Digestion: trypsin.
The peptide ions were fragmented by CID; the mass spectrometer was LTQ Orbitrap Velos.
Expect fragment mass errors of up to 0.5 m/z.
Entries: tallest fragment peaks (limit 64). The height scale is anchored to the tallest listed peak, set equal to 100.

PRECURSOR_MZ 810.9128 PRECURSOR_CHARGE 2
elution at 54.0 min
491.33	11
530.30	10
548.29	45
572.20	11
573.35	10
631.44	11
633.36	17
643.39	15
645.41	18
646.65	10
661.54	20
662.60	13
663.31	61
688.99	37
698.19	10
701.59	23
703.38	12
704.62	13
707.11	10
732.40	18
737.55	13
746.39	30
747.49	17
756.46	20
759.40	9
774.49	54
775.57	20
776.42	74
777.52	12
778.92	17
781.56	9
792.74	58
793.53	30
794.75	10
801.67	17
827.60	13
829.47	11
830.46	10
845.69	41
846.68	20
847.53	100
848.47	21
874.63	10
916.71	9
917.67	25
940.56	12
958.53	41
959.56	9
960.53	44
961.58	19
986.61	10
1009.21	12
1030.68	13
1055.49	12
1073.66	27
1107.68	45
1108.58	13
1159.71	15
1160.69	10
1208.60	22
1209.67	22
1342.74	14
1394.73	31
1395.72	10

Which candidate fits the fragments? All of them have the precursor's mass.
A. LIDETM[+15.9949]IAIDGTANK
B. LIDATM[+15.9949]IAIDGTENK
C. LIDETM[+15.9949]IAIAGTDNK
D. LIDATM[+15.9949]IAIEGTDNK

Pick B, LIDATM[+15.9949]IAIDGTENK. Matched b and y fragment ions: 3 for A, 15 for B, 3 for C and 12 for D.

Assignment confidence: 99%
Fragment matches: y4 at 491.33 | y5 +G at 548.29 | y6 +D at 663.31 | y7 +I at 776.42 | y8 +A at 847.53 | y9 +I at 960.53 | y10 +M[+15.9949] at 1107.68 | y11 +T at 1208.60 | y13 +DA at 1394.73 | y13++ at 698.19 | b6 at 661.54 | b7 +I at 774.49 | b8 +A at 845.69 | b9 +I at 958.53 | b10 +D at 1073.66 | y5-H2O at 530.30 | y6-H2O at 645.41 | y7-NH3 at 759.40 | y8-H2O at 829.47 | b6-H2O at 643.39 | b7-H2O at 756.46 | b8-H2O at 827.60 | b9-H2O at 940.56 | b13-H2O at 1342.74 | a6 at 633.36 | b7 iso1 at 775.57 | y7 iso1 at 777.52 | b8 iso1 at 846.68 | y8 iso1 at 848.47 | b9 iso1 at 959.56 | y9 iso1 at 961.58 | y10 iso1 at 1108.58 | y13 iso1 at 1395.72